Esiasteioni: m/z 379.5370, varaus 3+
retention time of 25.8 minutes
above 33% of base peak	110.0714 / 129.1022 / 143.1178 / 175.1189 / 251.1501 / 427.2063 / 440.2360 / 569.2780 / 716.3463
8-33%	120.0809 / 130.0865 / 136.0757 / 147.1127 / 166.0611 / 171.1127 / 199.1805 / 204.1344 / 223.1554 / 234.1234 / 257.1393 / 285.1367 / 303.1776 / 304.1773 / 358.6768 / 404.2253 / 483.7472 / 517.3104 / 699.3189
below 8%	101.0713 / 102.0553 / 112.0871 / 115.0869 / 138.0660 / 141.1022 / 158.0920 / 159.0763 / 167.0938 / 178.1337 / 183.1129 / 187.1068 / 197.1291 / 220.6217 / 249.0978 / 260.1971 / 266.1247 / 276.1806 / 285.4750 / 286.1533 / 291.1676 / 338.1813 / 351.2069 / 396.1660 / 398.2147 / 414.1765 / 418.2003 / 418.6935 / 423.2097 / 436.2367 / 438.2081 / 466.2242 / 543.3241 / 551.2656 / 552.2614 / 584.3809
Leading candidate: GLLHFEHQR [very high, 99%]
Modified residues: none; Chemical formula: C51H77N17O13; Matched intensity: 71%; Protein match: Neutral alpha-glucosidase AB (GANAB, F7C4H8); Protein positions: 174-182; Species: Equus caballus; Neutral mass: 1135.589 Da; Stretches of unproven order: G1-L2
Assignments: 101.0713 immonium Q, 102.0553 immonium E, 110.0714 immonium H, 112.0871 immonium R-NH3, 120.0809 immonium F, 143.1178 a_2, 158.0920 y_1-NH3, 171.1127 b_2, 175.1189 y_1, 220.6217 y_3++, 223.1554 internal LH-CO, 251.1501 internal LH, 257.1393 internal HF-CO, 266.1247 internal HQ, 285.1367 internal HF, 286.1533 y_2-NH3, 303.1776 y_2, 358.6768 y_5++, 396.1660 internal HFE-H2O, 414.1765 internal HFE, 418.2003 y_6-H2O++, 418.6935 y_6-NH3++, 423.2097 y_3-NH3, 427.2063 y_6++, 440.2360 y_3, 483.7472 y_7++, 551.2656 y_4-H2O, 569.2780 y_4, 699.3189 y_5-NH3, 716.3463 y_5

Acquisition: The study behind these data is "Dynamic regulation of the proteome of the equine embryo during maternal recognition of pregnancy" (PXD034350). Taxonomy: Equus caballus. Conditions of this sample: material: embryo (conceptus). Enzyme: trypsin. Instrument: Q Exactive HF; fragmentation: HCD.